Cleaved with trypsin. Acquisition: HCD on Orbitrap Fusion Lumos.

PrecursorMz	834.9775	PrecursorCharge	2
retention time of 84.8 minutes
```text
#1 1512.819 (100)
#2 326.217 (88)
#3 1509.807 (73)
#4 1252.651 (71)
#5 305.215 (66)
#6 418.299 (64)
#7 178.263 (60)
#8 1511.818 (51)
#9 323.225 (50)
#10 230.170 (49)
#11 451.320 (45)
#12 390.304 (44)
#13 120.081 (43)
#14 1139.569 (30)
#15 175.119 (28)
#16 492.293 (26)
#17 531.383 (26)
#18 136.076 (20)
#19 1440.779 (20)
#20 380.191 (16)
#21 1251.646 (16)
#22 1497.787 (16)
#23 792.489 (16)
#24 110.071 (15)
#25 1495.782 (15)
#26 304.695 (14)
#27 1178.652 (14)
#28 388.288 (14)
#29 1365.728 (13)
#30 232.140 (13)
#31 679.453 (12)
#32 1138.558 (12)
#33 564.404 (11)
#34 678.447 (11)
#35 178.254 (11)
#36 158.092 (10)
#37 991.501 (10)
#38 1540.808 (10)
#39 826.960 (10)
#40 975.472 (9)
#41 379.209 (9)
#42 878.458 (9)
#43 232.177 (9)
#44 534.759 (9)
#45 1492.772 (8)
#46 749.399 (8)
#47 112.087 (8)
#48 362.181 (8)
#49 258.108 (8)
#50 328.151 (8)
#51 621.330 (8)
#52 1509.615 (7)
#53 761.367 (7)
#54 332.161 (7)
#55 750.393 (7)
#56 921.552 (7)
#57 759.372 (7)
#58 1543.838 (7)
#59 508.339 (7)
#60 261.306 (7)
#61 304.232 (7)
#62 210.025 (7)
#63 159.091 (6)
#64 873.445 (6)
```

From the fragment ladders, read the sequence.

The neutral mass is 1667.940 Da for the 2+ precursor at m/z 834.9775.

y ladder from the C-terminus, baseline water + proton = 19.018:
y1 175.119: +156.101 = R
y2 232.140: +57.021 = G
y3 379.209: +147.069 = F
y4 492.293: +113.084 = L/I
y5 621.330: +129.037 = E
y6 749.399: +128.069 = Q
y8 991.501: +242.102 = a gap that could be N + Q
y9 1138.558: +147.057 = F
y10 1251.646: +113.088 = L/I
Gap between the last y ion and the whole peptide (MH+): 417.30 = L/I with the terminal +304.21

The b series goes from the N-terminus, and its starting value is a proton (1.007):
b1 418.299: +417.292 = L/I with the terminal +304.21
b2 531.383: +113.084 = L/I
b3 678.447: +147.064 = F
b4 792.489: +114.042 = N

Across the two ladders, b 792.489 to the complement of y 749.399: 128.07 = Q

The peptide matched here is [TMTpro]-ILFNQQELFGR; its mass is calculated as 1667.932 Da. The ladders do not distinguish L from I.

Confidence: firm
Annotation:
112.087  immonium R-NH3
120.081  immonium F
158.092  y1-NH3
175.119  y1
232.140  y2
305.215  intact tag
362.181  y3-NH3
379.209  y3
390.304  a1
418.299  b1
492.293  y4
531.383  b2
621.330  y5
678.447  b3
749.399  y6
792.489  b4
991.501  y8
1138.558  y9
1251.646  y10